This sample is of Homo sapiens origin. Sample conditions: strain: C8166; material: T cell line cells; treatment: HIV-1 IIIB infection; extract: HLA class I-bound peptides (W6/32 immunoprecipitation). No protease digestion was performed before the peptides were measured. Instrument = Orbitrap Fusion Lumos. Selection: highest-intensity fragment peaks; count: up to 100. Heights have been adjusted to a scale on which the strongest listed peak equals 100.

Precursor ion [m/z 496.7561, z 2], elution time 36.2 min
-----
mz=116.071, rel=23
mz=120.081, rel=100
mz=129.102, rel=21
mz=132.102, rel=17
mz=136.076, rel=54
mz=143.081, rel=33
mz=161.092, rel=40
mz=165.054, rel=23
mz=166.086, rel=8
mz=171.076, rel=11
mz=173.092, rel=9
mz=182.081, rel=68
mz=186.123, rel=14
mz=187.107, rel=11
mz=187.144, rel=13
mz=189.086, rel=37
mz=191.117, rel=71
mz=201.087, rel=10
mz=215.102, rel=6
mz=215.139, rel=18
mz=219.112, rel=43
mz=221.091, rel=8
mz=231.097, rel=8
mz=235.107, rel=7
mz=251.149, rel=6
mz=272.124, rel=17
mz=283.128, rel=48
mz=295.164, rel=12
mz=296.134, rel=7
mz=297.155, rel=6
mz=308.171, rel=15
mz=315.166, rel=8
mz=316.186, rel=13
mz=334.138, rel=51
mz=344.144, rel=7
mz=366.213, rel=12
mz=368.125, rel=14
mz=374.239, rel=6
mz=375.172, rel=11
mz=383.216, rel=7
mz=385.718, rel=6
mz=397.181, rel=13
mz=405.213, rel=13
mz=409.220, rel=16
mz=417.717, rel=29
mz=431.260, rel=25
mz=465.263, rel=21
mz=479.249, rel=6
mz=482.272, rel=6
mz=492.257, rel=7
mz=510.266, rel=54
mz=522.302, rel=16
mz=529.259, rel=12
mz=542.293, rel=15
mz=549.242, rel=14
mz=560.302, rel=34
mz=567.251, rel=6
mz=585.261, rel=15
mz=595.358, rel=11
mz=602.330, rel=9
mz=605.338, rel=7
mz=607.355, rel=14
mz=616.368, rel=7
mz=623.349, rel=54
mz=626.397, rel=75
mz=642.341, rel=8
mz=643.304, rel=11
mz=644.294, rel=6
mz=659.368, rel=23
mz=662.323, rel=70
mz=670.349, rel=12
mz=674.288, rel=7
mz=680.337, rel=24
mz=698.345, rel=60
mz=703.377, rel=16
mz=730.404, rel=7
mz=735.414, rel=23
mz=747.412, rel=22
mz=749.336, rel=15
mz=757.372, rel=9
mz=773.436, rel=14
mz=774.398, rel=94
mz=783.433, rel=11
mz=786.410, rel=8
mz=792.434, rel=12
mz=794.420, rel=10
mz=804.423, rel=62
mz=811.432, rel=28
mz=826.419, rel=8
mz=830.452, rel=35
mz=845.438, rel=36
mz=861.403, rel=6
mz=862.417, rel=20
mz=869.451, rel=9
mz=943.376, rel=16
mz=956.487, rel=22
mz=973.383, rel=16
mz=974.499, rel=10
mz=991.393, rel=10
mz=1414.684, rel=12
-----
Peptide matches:
1. FADVEGKNL (0.99)
Protein match: tRNA (32-2'-O)-methyltransferase regulator THADA (THADA, Q6YHU6)
Residues: 27-35
Taxon: Homo sapiens
Observed mass: 991.498 Da
Order not fixed by the main ion series: K7-N8
Peak labels:
ion	m/z
immonium F	120.081
y1	132.102
a2	191.117
b2	219.112
int(EGK-H2O)	297.155
int(EGK)	315.166
b3	334.138
int(DVE)	344.144
y3	374.239
y4	431.260
y5-H2O	542.293
y5	560.302
y6-NH3	642.341
y6	659.368
y7-NH3	757.372
y7	774.398
y8	845.438
b8	861.403
Likely co-fragmented peptide: YGM(ox)PRQIL [z=2] - b2 221.091, b3 368.125, y5 626.397, b6 749.336, y6 773.436, y7 830.452, b7 862.417